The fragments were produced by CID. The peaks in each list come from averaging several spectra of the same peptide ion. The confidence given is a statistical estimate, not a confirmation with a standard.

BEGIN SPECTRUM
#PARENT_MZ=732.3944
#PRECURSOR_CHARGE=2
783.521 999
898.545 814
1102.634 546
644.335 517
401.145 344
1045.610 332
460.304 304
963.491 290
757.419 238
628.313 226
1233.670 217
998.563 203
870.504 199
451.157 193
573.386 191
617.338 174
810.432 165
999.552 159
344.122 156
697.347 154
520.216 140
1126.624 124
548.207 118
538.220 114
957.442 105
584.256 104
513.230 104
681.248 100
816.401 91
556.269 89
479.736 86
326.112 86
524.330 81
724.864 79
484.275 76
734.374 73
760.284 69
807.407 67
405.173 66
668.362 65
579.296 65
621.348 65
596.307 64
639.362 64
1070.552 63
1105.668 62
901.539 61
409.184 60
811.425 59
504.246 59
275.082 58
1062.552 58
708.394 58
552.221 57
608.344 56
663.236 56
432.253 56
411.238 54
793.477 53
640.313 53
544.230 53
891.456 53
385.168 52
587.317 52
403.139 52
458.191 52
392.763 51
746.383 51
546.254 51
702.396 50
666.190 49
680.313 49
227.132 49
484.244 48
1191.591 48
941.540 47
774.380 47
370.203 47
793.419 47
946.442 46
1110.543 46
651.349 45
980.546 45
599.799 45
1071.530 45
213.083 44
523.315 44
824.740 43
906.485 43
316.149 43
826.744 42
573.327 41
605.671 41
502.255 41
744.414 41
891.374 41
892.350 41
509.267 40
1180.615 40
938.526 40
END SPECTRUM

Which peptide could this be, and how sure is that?
ETMGFDPLISILK
Estimated confidence: 0.99

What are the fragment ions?
- 783.52: y7
- 898.55: y8
- 1102.63: y10
- 401.15: b4-H2O
- 1045.61: y9
- 460.30: y4
- 1233.67: y11
- 451.16: int(MGFD)
- 573.39: y5
- 617.34: y11++
- 344.12: b3-H2O
- 548.21: b5-H2O
- 681.25: b6
- 524.33: int(PLISI)
- 760.28: b7-H2O
- 663.24: b6-H2O
- 213.08: b2-H2O
- 523.32: y9++
- 891.37: b8

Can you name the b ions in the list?
b6 and b8.

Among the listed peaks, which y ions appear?
y4, y5, y7, y8, y9, y10 and y11.

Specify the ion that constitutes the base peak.
The m/z 783.521 peak is y7, meaning the last 7 residues (PLISILK), charge 1+.

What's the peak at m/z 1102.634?
The ion y10 accounts for m/z 1102.634: the last 10 residues (GFDPLISILK), charge 1+.